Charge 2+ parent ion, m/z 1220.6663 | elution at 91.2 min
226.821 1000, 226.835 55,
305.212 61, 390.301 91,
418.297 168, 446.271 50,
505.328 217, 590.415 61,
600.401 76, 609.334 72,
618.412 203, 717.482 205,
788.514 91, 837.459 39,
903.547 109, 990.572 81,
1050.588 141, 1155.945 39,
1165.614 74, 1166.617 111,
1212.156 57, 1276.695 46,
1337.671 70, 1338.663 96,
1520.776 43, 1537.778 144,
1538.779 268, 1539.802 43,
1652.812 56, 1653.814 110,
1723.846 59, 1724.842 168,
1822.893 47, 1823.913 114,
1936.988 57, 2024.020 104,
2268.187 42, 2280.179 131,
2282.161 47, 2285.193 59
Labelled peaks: 305.212 (tag ion), 390.301 (a1), 418.297 (b1), 446.271 (y4), 505.328 (b2), 590.415 (a3), 600.401 (b3-H2O), 609.334 (y5), 618.412 (b3), 717.482 (b4), 788.514 (b5), 903.547 (b6), 990.572 (b7), 1050.588 (y9), 1165.614 (y10), 1212.156 (precursor-NH3++), 1337.671 (y12), 1338.663 (y12 M+1), 1537.778 (y14), 1538.779 (y14 M+1), 1652.812 (y15), 1653.814 (y15 M+1), 1723.846 (y16), 1822.893 (y17)
Peptide matches:
- (+304.21)-LSIVADSLGDDTILNYAISR (prob. 0.99)
Modifications: a TMTpro tag on the N-terminus
Formula: C101[13C]7H179N25[15N]2O36
Monoisotopic mass: 2439.3182 Da
Error: -0.0 ppm
Bond coverage: 12 of 19
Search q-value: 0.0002
Source protein: Tetratricopeptide repeat protein (Bd0831, Q6MPL8)
Taxon: Bdellovibrio bacteriovorus
Observed mass: 2439.318 Da
Residues the ladder does not order: G9-D10, T12-N15, A17-R20

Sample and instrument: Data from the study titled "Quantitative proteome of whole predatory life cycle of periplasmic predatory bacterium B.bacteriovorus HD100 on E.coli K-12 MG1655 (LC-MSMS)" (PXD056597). In terms of species, the sample is from Bdellovibrio bacteriovorus HD100. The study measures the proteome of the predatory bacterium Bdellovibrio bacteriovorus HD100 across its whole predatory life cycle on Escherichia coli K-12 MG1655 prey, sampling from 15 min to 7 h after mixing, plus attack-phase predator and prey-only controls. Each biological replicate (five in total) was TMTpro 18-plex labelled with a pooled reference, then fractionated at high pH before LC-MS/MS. Conditions of this sample: strain: HD100 and K-12 MG1655; material: cell pellet; genotype: wild type; medium: Ca/HEPES buffer. The digestion used trypsin. Acquisition instrument: Orbitrap Fusion Lumos.